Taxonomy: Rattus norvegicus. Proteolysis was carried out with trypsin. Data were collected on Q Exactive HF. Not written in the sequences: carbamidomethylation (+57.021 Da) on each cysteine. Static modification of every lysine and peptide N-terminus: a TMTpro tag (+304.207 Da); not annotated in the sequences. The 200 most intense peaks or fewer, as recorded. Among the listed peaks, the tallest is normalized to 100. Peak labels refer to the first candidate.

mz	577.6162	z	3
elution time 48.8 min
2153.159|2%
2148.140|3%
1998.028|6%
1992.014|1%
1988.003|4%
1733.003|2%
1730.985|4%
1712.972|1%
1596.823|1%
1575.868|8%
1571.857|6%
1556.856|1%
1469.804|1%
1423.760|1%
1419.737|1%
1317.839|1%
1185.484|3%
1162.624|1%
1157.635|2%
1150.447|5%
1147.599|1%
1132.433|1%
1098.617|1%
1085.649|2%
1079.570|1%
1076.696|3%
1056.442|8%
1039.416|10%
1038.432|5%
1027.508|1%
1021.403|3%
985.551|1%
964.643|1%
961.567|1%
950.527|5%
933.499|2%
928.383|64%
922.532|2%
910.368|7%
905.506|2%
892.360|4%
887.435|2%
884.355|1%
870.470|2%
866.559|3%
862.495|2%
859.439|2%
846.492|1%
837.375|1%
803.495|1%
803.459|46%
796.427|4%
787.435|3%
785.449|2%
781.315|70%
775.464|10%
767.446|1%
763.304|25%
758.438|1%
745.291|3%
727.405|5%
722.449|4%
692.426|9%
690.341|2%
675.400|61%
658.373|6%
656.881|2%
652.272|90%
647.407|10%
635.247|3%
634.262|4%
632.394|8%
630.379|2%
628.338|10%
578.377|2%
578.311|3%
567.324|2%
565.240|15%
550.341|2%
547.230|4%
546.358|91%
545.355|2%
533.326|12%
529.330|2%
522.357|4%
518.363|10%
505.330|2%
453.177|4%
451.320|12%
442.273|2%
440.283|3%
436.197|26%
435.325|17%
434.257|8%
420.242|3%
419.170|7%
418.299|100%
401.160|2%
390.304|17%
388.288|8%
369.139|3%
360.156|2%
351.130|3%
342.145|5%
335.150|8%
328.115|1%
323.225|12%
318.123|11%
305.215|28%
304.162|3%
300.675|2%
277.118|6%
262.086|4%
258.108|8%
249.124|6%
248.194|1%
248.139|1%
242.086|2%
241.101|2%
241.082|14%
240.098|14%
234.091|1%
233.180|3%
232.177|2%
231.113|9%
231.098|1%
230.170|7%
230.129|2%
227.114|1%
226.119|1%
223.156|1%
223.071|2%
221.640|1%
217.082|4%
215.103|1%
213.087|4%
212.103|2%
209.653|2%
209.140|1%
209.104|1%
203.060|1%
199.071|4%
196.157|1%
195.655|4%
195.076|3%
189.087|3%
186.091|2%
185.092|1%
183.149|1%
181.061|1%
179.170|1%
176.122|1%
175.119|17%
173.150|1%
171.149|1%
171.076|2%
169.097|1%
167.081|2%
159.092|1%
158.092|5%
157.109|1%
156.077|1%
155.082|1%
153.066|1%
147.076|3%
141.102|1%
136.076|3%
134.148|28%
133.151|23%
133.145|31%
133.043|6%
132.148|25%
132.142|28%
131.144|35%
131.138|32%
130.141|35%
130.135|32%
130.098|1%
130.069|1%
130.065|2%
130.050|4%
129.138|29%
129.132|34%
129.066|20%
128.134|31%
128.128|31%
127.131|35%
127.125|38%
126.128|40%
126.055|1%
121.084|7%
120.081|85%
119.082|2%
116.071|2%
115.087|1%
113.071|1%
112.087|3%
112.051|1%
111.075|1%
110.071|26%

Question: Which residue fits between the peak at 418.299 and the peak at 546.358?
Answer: The residue mass of glutamine (Q) is 128.059, which matches the gap of 128.059.

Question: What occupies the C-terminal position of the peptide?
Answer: R = arginine.

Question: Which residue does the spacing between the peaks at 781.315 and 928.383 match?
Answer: The distance between the peaks is 147.068, which fits the residue mass of phenylalanine (F), 147.068.

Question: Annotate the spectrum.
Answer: 175.119 = y1 +R | 335.150 = y2 +C | 436.197 = y3 +T | 565.240 = y4 +E | 652.272 = y5 +S | 781.315 = y6 +E | 928.383 = y7 +F | 1056.442 = y8 +Q | 1185.484 = y9 +E | 418.299 = b1 +L | 546.358 = b2 +Q | 675.400 = b3 +E | 803.459 = b4 +Q | 950.527 = b5 +F | 1079.570 = b6 +E | 157.109 = y1-H2O | 158.092 = y1-NH3 | 318.123 = y2-NH3 | 419.170 = y3-NH3 | 547.230 = y4-H2O | 634.262 = y5-H2O | 635.247 = y5-NH3 | 763.304 = y6-H2O | 910.368 = y7-H2O | 1038.432 = y8-H2O | 1039.416 = y8-NH3 | 529.330 = b2-NH3 | 658.373 = b3-NH3 | 785.449 = b4-H2O | 933.499 = b5-NH3 | 390.304 = a1 | 518.363 = a2 | 647.407 = a3 | 775.464 = a4 | 922.532 = a5 | 189.087 = internal ES-CO | 199.071 = internal ES-H2O | 213.087 = internal ET-H2O | 217.082 = internal ES | 231.098 = internal ET | 234.091 = internal TC-CO | 240.098 = internal QE-H2O | 249.124 = internal FE-CO | 258.108 = internal QE | 262.086 = internal TC | 277.118 = internal FE | 112.087 = imm(R-NH3) | 120.081 = imm(F) | 133.043 = imm(C(cam)) | 305.215 = whole tag | 126.128 = reporter | 127.125 = reporter | 127.131 = reporter | 128.128 = reporter | 128.134 = reporter | 129.132 = reporter | 129.138 = reporter | 130.135 = reporter | 130.141 = reporter | 131.138 = reporter | 131.144 = reporter | 132.142 = reporter | 132.148 = reporter | 133.145 = reporter | 133.151 = reporter | 134.148 = reporter | 121.084 = imm(F) isotope | 176.122 = y1 isotope | 241.101 = internal QE-H2O isotope

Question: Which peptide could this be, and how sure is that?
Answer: LQEQFESETCR [99%]

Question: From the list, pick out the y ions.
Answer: y1, y2, y3, y4, y5, y6, y7, y8 and y9.

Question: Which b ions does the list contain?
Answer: b1, b2, b3, b4, b5 and b6.